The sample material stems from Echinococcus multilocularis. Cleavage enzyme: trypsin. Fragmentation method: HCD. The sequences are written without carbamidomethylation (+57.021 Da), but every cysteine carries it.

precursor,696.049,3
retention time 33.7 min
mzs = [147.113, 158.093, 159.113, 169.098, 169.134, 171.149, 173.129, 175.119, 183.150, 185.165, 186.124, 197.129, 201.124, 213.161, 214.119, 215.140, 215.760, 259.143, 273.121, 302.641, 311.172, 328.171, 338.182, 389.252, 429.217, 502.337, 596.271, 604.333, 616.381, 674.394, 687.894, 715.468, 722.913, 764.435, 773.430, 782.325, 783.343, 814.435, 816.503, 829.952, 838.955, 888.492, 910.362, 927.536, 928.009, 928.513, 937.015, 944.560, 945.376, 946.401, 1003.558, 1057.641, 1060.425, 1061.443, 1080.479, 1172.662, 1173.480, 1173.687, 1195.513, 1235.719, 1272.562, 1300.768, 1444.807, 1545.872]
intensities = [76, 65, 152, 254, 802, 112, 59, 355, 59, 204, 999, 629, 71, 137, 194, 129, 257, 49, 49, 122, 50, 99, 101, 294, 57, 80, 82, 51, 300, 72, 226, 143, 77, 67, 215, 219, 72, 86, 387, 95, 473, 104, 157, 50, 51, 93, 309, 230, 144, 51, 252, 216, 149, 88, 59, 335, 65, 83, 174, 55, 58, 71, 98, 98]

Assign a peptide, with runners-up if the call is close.
NVPVMTGSKDLQTVNITLR (high, 99%)

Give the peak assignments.
- y1-NH3+, 158.09
- internal VP-CO, 169.13
- internal TV-CO, 173.13
- y1+, 175.12
- a2+, 186.12
- internal VP, 197.13
- internal TV, 201.12
- b2+, 214.12
- internal IT, 215.14
- b3+, 311.17
- internal PVM, 328.17
- y3+, 389.25
- internal PVMT, 429.22
- y4+, 502.34
- y5+, 616.38
- y13++, 722.91
- y14-H2O++, 764.44
- y14++, 773.43
- y7+, 816.50
- y15-H2O++, 829.95
- y15++, 838.96
- y16++, 888.49
- y8-NH3+, 927.54
- y17-H2O++, 928.01
- y17-NH3++, 928.51
- y17++, 937.02
- y8+, 944.56
- y9+, 1057.64
- y10+, 1172.66
- y11+, 1300.77
- y13+, 1444.81
- y14+, 1545.87

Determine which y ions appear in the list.
y1, y3, y4, y5, y7, y8, y9, y10, y11, y13, y14, y15, y16 and y17.

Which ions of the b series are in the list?
b2 and b3.

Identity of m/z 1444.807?
For m/z 1444.807, the assignment is y13+: the last 13 residues (GSKDLQTVNITLR), charge 1+.

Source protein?
Prohibitin (EmuJ_000738700, A0A068Y4X6), residues 78 to 96.